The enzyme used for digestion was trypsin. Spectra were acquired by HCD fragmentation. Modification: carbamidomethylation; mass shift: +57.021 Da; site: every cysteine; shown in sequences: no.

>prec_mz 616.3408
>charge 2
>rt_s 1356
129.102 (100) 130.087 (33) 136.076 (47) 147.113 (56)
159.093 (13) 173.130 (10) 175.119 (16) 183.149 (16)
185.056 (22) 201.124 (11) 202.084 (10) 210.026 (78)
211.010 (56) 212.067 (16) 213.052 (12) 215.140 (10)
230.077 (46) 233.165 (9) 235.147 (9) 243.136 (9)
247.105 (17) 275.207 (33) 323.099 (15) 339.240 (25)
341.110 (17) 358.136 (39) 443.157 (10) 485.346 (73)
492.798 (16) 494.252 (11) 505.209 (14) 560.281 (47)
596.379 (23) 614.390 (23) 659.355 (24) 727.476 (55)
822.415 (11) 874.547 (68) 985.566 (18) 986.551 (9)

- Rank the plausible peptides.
  DNQFIEPIKK 99%

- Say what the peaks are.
  129.10 -> y1-H2O; 130.09 -> y1-NH3; 147.11 -> y1; 202.08 -> a2; 212.07 -> b2-H2O; 213.05 -> b2-NH3; 215.14 -> int. IE-CO; 230.08 -> b2; 243.14 -> int. IE; 275.21 -> y2; 339.24 -> int. PIK; 341.11 -> b3-NH3; 358.14 -> b3; 485.35 -> y4; 492.80 -> y8-H2O++; 505.21 -> b4; 596.38 -> y5-H2O; 614.39 -> y5; 727.48 -> y6; 874.55 -> y7; 985.57 -> y8-NH3